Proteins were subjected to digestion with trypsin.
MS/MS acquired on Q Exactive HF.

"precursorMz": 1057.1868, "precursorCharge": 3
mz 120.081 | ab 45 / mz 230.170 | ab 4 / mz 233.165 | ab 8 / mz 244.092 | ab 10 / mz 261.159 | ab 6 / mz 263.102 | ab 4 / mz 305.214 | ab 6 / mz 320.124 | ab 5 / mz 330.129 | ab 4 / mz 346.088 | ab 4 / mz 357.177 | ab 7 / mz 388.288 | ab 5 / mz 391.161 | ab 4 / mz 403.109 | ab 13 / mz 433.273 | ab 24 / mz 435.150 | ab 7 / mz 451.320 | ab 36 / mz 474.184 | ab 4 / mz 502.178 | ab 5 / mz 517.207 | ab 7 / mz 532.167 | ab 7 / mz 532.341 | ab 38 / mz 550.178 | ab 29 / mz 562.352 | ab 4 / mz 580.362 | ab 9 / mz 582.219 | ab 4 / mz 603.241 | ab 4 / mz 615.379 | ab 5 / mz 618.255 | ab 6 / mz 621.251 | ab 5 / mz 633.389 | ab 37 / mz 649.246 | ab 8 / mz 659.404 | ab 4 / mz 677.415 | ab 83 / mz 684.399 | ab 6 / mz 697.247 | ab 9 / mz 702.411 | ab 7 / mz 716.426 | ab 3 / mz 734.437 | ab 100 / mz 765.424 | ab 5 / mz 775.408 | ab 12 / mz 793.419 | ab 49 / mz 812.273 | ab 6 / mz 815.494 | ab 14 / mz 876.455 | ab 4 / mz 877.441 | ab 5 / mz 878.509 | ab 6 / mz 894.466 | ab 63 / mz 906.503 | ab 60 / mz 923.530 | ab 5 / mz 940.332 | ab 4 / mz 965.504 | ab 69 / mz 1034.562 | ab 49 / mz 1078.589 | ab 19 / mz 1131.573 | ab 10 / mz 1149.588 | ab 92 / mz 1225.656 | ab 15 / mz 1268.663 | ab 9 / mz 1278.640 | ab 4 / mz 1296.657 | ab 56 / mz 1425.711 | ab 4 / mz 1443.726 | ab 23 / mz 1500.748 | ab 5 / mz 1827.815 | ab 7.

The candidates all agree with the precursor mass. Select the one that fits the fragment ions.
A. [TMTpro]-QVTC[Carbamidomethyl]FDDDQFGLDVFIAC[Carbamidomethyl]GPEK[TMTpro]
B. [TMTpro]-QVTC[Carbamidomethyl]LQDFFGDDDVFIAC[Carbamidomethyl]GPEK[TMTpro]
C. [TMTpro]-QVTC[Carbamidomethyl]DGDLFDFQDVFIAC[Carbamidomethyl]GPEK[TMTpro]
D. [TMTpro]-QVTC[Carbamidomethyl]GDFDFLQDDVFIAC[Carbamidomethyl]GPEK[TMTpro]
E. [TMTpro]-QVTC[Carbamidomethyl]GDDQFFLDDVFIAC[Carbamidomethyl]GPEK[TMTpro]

It is B, [TMTpro]-QVTC[Carbamidomethyl]LQDFFGDDDVFIAC[Carbamidomethyl]GPEK[TMTpro]. Matched b and y ion counts: 12 for A, 18 for B, 13 for C, 12 for D and 12 for E.

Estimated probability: 99%
Labelled peaks:
ion	m/z
imm. F	120.081
int FI-CO	233.165
int QD	244.092
int FI	261.159
int DF	263.102
whole tag	305.214
int FGD	320.124
int DDV	330.129
int DDD	346.088
int LQD	357.177
int QDF	391.161
int GDDD	403.109
b1	433.273
int FGDD	435.150
y1	451.320
int C[Carbamidomethyl]LQD	517.207
b2	532.341
y2-H2O	562.352
y2	580.362
b3-H2O	615.379
b3	633.389
y3-H2O	659.404
y3	677.415
y4-H2O	716.426
y4	734.437
a4	765.424
b4-H2O	775.408
b4	793.419
y5-H2O	876.455
y5-NH3	877.441
a5	878.509
y5	894.466
b5	906.503
y6	965.504
b6	1034.562
y7	1078.589
b7-H2O	1131.573
b7	1149.588
y8	1225.656
a8	1268.663
b8-H2O	1278.640
b8	1296.657
b9-H2O	1425.711
b9	1443.726
b10	1500.748
b13-H2O	1827.815